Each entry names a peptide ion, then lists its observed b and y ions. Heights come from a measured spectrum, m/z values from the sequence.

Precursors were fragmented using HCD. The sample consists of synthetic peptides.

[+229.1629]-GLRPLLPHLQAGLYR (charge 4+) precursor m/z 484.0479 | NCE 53
175.119 | 52 y1
278.692 | 33 b3²⁺
287.192 | 22 b1
327.218 | 27 b4²⁺
338.182 | 15 y2
352.198 | 6 y9³⁺
371.908 | 1 b8³⁺
383.760 | 100 b5²⁺
400.276 | 21 b2
440.303 | 60 b6²⁺
451.266 | 2 y3
479.267 | 2 y8²⁺
488.829 | 24 b7²⁺
508.288 | 16 y4
556.377 | 5 b3
557.358 | 7 b8²⁺
579.325 | 17 y5
653.430 | 5 b4
707.383 | 9 y6
766.514 | 10 b5
820.468 | 4 y7
879.598 | 4 b6

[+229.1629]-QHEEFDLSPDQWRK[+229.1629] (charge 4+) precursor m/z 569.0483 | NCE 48
120.081 | 42 F immonium
248.147 | 38 b2²⁺
266.692 | 1 y2²⁺
312.669 | 40 b3²⁺
358.229 | 100 b1
359.732 | 2 y3²⁺
376.276 | 27 y1
377.190 | 23 b4²⁺
423.761 | 21 y4²⁺
450.724 | 2 b5²⁺
481.274 | 3 y5²⁺
495.288 | 48 b2
508.238 | 6 b6²⁺
529.801 | 9 y6²⁺
573.317 | 6 y7²⁺
624.330 | 9 b3
629.859 | 5 y8²⁺
687.372 | 2 y9²⁺
753.373 | 4 b4
846.515 | 2 y4
1015.468 | 1 b6
1058.594 | 2 y6

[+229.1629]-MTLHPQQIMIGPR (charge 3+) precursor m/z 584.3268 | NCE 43
175.119 | 9 y1
272.172 | 5 y2
329.193 | 20 y3
356.704 | 10 b4²⁺
361.211 | 33 b1
405.231 | 2 b5²⁺
442.277 | 14 y4
462.258 | 100 b2
469.260 | 9 b6²⁺
520.289 | 2 y9²⁺
533.289 | 8 b7²⁺
573.318 | 28 y5
575.342 | 82 b3
589.831 | 2 b8²⁺
686.402 | 27 y6
712.401 | 22 b4
814.460 | 34 y7
942.519 | 19 y8
1039.572 | 19 y9
1176.631 | 1 y10

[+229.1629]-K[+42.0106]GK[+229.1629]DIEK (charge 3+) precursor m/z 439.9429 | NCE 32
147.113 | 17 y1
229.152 | 2 b2²⁺
276.155 | 5 y2
389.239 | 8 y3
400.276 | 2 b1
407.781 | 9 b3²⁺
465.295 | 100 b4²⁺
521.837 | 32 b5²⁺
586.358 | 53 b6²⁺